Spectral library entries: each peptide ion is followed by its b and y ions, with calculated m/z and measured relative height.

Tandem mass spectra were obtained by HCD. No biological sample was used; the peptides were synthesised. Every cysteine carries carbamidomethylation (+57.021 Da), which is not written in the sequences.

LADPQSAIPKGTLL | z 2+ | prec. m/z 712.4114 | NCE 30
132.102 <0.04> [y1]
245.186 <0.06> [y2]
300.155 <0.10> [b3]
397.208 <0.01> [b4]
514.311 <0.03> [y10^2+]
531.350 <0.03> [y5]
562.837 <1.00> [y11^2+]
612.299 <0.02> [b6]
628.403 <0.74> [y6]
683.336 <0.04> [b7]
741.487 <0.12> [y7]
796.420 <0.02> [b8]
812.524 <0.08> [y8]
899.556 <0.30> [y9]
1027.615 <0.04> [y10]
1124.667 <0.18> [y11]
1179.637 <0.02> [b12]

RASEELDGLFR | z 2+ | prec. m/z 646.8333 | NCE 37
175.119 <0.50> [y1]
228.146 <0.03> [b2]
315.178 <0.02> [b3]
322.187 <0.06> [y2]
343.677 <0.01> [b6^2+]
401.190 <0.02> [b7^2+]
435.271 <0.02> [y3]
444.220 <0.08> [b4]
492.293 <1.00> [y4]
573.263 <0.18> [b5]
607.320 <0.05> [y5]
686.347 <0.07> [b6]
720.404 <0.09> [y6]
801.374 <0.46> [b7]
849.446 <0.07> [y7]
858.395 <0.25> [b8]
971.479 <0.12> [b9]
978.489 <0.02> [y8]
1065.521 <0.09> [y9]
1118.548 <0.05> [b10]
1136.558 <0.12> [y10]

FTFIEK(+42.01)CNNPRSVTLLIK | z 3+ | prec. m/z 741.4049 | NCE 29
147.113 <0.11> [y1]
249.123 <0.24> [b2]
260.197 <0.12> [y2]
373.281 <0.02> [y3]
396.192 <0.09> [b3]
509.276 <0.02> [b4]
513.837 <0.06> [y9^2+]
570.859 <0.03> [y10^2+]
587.413 <0.01> [y5]
627.880 <0.08> [y11^2+]
707.895 <0.24> [y12^2+]
792.948 <0.38> [y13^2+]
857.469 <1.00> [y14^2+]
914.011 <0.54> [y15^2+]
987.546 <0.47> [y16^2+]
1038.070 <0.08> [y17^2+]

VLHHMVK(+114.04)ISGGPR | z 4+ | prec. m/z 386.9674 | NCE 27
136.589 <0.03> [y2^2+]
165.100 <0.02> [y3^2+]
175.119 <0.04> [y1]
213.160 <0.06> [b2]
237.127 <0.03> [y5^2+]
244.142 <0.01> [b4^2+]
272.172 <0.11> [y2]
293.669 <0.02> [y6^2+]
309.663 <0.02> [b5^2+]
329.193 <0.15> [y3]
350.219 <0.06> [b3]
359.197 <0.02> [b6^2+]
386.215 <0.67> [y4]
387.218 <0.14> [b9^3+]
414.738 <0.05> [y7^2+]
457.584 <0.02> [b12^3+]
473.247 <1.00> [y5]
480.266 <0.04> [b7^2+]
482.598 <0.05> [y12^3+]
487.278 <0.14> [b4]
529.792 <0.01> [y9^2+]
580.324 <0.01> [b9^2+]
586.331 <0.33> [y6]
598.322 <0.06> [y10^2+]
618.318 <0.13> [b5]
666.851 <0.02> [y11^2+]
717.386 <0.08> [b6]
828.469 <0.03> [y7]

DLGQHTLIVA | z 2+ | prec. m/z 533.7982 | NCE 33
189.123 <0.97> [y2]
229.118 <0.16> [b2]
286.140 <0.01> [b3]
302.207 <0.01> [y3]
326.656 <0.02> [b6^2+]
383.198 <0.09> [b7^2+]
414.198 <0.01> [b4]
439.740 <0.07> [b8^2+]
551.257 <0.14> [b5]
652.305 <0.30> [b6]
765.389 <1.00> [b7]
838.478 <0.03> [y8]
878.473 <0.96> [b8]
977.541 <0.04> [b9]

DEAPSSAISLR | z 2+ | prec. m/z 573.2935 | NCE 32
175.119 <0.05> [y1]
245.077 <0.90> [b2]
288.203 <0.01> [y2]
316.114 <0.13> [b3]
375.235 <0.11> [y3]
415.740 <0.79> [y8^2+]
451.259 <0.10> [y9^2+]
488.319 <0.10> [y4]
559.356 <0.10> [y5]
646.388 <0.23> [y6]
733.420 <0.35> [y7]
830.473 <1.00> [y8]
901.510 <0.16> [y9]

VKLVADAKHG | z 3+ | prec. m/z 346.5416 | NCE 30
206.619 <0.67> [y4^2+]
213.098 <1.00> [y2]
228.171 <0.10> [b2]
264.132 <0.04> [y5^2+]
299.651 <0.08> [y6^2+]
341.193 <0.19> [y3]
341.255 <0.14> [b3]
349.185 <0.09> [y7^2+]
405.727 <0.07> [y8^2+]
412.230 <0.21> [y4]
440.323 <0.02> [b4]
469.775 <0.11> [y9^2+]
527.257 <0.18> [y5]
598.294 <0.54> [y6]
697.363 <0.23> [y7]
810.447 <0.07> [y8]